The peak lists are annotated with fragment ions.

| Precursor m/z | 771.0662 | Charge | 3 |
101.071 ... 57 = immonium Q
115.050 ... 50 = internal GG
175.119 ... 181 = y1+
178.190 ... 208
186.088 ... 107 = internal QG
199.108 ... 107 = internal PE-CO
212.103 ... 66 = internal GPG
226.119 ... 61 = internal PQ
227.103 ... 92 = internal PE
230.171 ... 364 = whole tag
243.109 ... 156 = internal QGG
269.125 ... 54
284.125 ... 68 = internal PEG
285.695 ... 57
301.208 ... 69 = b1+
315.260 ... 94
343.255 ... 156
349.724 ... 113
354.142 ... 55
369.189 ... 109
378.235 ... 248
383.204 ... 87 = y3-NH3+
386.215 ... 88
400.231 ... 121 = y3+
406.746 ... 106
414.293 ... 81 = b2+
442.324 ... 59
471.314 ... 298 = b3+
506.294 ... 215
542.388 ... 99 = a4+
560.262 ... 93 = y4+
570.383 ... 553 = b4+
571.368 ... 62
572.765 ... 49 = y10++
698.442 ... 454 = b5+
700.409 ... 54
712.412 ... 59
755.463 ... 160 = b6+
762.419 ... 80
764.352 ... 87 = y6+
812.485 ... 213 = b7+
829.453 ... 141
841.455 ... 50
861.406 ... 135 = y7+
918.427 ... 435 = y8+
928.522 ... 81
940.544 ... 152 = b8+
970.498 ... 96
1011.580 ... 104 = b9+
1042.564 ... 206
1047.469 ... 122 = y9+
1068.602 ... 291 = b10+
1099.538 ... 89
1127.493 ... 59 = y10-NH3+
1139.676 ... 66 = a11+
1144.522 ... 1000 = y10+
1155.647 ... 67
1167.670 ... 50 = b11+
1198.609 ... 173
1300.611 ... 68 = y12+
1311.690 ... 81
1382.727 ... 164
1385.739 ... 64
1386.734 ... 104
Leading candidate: (+229.16)-ALGVQGGQAGVPEGPGFC(+57.02)PQR 99%
Calculated mass: 2310.1742 Da
Precursor mass error: +1.1 ppm
Backbone bonds with an ion: 18 of 20
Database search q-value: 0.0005
Measured neutral mass: 2310.177 Da
Order not shown by the fragments: G16-F17, P19-Q20
Probable co-eluting peptide: (+229.16)-LVEEEVNIPNR/2 at m/z 770.93, with y3+ 386.215, b2+ 442.324, b3+ 571.368, b4+ 700.409, y6+ 712.412, b5+ 829.453, y7+ 841.455, b6+ 928.522, y8+ 970.498, b7+ 1042.564, y9+ 1099.538, b8+ 1155.647, y10+ 1198.609

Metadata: In terms of species, the sample is from Homo sapiens. Protease used: trypsin. Peptides were fragmented with HCD and the spectra were recorded on Q Exactive.